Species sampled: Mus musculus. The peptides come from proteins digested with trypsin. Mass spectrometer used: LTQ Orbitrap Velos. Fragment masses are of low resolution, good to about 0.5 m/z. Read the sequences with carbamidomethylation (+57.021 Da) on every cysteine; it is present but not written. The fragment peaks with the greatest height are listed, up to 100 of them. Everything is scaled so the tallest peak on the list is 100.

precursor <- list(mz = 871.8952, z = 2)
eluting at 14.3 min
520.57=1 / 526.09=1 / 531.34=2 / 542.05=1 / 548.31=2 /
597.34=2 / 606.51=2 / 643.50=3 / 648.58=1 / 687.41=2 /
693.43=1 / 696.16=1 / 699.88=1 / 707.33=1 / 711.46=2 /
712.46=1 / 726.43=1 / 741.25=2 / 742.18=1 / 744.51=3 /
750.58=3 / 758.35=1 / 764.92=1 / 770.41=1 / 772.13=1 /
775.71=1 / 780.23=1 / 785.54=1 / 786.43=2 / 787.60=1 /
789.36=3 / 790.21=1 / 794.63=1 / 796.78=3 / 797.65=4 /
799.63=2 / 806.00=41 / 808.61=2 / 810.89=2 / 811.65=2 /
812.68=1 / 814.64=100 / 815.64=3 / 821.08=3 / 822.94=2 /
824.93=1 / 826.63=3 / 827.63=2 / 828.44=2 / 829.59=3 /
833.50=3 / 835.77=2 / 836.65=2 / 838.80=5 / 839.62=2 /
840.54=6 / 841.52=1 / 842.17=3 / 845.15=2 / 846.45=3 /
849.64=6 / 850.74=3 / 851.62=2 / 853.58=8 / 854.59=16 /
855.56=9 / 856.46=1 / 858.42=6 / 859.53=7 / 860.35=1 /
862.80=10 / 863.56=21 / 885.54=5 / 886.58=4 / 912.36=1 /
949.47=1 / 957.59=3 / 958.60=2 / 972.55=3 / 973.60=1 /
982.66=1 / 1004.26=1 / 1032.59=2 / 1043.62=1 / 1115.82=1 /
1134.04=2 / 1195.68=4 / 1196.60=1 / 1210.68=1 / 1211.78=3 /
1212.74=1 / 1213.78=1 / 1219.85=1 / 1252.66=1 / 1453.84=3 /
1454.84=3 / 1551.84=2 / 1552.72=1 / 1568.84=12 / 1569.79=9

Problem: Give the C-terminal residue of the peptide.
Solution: Arginine, symbol R.

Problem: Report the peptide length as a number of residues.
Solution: 15 residues in total.

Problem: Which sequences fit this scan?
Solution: DQTGNNRVFYGNSDR
Confidence: very high, 99%
Lower-ranked matches: n/a

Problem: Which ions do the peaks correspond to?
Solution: 711.46 [y6], 712.46 [y6 M+1], 750.58 [y13 2+], 786.43 [b7], 787.60 [b7 M+1], 814.64 [y14 2+], 840.54 [y7-H2O], 841.52 [y7-H2O M+1], 858.42 [y7], 862.80 [prec-H2O 2+], 885.54 [b8], 957.59 [y8], 958.60 [y8 M+1], 1032.59 [b9], 1195.68 [b10], 1196.60 [b10 M+1], 1453.84 [b13], 1454.84 [b13 M+1], 1551.84 [b14-NH3], 1552.72 [b14-NH3 M+1], 1568.84 [b14], 1569.79 [b14 M+1]

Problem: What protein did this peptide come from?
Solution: Retinoschisin (Rs1, Q9Z1L4), residues 168 to 182.

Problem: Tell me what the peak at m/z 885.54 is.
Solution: Identity of m/z 885.54: b8 - the first 8 residues (DQTGNNRV), charge 1+.